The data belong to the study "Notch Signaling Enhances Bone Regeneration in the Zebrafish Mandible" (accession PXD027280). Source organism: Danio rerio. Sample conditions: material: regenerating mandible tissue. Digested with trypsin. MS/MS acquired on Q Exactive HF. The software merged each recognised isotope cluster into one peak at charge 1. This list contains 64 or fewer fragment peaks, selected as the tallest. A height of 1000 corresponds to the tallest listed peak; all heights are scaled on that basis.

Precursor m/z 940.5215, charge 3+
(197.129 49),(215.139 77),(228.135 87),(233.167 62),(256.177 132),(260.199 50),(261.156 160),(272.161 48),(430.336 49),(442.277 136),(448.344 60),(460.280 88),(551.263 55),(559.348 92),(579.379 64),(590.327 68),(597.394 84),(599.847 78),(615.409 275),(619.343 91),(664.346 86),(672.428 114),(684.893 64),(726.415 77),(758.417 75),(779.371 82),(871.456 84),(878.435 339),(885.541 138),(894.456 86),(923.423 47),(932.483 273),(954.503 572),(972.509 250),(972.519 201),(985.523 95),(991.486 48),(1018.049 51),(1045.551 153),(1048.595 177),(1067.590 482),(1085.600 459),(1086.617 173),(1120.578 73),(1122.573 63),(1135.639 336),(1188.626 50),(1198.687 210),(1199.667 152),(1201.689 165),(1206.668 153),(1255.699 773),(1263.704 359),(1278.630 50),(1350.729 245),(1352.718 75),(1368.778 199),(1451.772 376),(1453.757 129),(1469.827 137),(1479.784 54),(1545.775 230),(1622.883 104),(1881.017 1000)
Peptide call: RVPGTSTTATLIGLTSGASYNVIVEALK (confidence 99%)
Chemical formula: C124H211N33O41
Calculated mass: 2818.5440 Da
Precursor mass error: -0.5 ppm
Explained intensity: 54%
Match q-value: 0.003
Protein: Fibronectin (fn1b, A2CEW3)
Protein positions: 2269-2296
Taxon: Danio rerio
Precursor neutral mass: 2818.543 Da
Peak annotations:
  197.129 int(VP)
  215.139 int(TL)
  256.177 b2
  260.199 y2
  272.161 int(GLT)
  460.280 y4
  559.348 y5
  599.847 b12++
  619.343 b13-H2O++
  672.428 y6
  684.893 b14++
  726.415 b15-H2O++
  871.456 b9
  885.541 y8
  954.503 b10-H2O
  972.509 b10
  1048.595 y9
  1067.590 b11-H2O
  1085.600 b11
  1135.639 y10
  1198.687 b12
  1206.668 y11
  1255.699 b13
  1263.704 y12
  1350.729 y13
  1368.778 b14
  1451.772 y14
  1469.827 b15